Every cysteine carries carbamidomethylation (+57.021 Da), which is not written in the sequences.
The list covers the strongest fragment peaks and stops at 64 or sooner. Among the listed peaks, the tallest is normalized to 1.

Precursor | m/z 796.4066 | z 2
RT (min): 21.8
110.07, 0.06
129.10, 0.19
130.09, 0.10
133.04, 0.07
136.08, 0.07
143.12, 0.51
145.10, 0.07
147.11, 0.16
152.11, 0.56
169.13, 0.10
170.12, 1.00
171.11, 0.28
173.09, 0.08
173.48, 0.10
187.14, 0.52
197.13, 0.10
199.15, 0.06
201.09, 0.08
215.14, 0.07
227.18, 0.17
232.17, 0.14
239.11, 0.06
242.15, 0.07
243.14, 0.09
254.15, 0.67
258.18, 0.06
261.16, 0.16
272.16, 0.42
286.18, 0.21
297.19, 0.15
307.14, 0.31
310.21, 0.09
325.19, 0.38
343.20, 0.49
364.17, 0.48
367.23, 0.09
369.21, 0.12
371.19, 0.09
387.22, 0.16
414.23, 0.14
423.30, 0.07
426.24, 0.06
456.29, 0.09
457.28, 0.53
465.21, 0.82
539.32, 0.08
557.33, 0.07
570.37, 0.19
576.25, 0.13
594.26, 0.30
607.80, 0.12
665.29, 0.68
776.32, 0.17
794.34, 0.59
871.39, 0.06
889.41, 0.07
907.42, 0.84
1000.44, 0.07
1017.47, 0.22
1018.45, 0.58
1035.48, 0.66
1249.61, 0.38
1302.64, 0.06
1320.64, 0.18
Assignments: 129.10: y1-H2O+ | 130.09: y1-NH3+ | 133.04: C(cam) immonium | 143.12: a2+ | 145.10: internal TA-CO | 147.11: y1+ | 171.11: b2+ | 173.09: internal TA | 187.14: internal LT-CO | 197.13: internal LT-H2O | 201.09: internal EA | 215.14: internal LT | 242.15: internal QL | 243.14: internal LE | 254.15: b3-H2O+ | 258.18: internal AK[hydroxyisobutyryl]-CO | 272.16: b3+ | 286.18: internal AK[hydroxyisobutyryl] | 307.14: y2+ | 325.19: b4-H2O+ | 343.20: b4+ | 364.17: y3+ | 369.21: internal TAK[hydroxyisobutyryl]-H2O | 371.19: internal QLE | 387.22: internal TAK[hydroxyisobutyryl] | 414.23: internal AK[hydroxyisobutyryl]Q | 456.29: internal K[hydroxyisobutyryl]QL | 465.21: y4+ | 539.32: b5-H2O+ | 557.33: b5+ | 576.25: y5-H2O+ | 594.26: y5+ | 665.29: y6+ | 776.32: y7-H2O+ | 794.34: y7+ | 889.41: y8-H2O+ | 907.42: y8+ | 1017.47: y9-H2O+ | 1018.45: y9-NH3+ | 1035.48: y9+ | 1249.61: y10+ | 1302.64: y11-H2O+ | 1320.64: y11+
Sequences that fit: {"GLTAK[hydroxyisobutyryl]QLEAETGCK": "90%"}
Calculated monoisotopic mass: 1590.7923 Da
Intensity explained: 75%
Cleavages seen: 12 of 13
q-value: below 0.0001
Taxon: Mus musculus
Precursor neutral mass: 1590.799 Da

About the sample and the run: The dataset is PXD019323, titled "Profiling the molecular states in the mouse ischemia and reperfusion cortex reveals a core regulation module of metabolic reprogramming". Sampled organism(s): Mus musculus. Proteins were digested with trypsin. Fragmentation was carried out by HCD, with Q Exactive Plus as the instrument.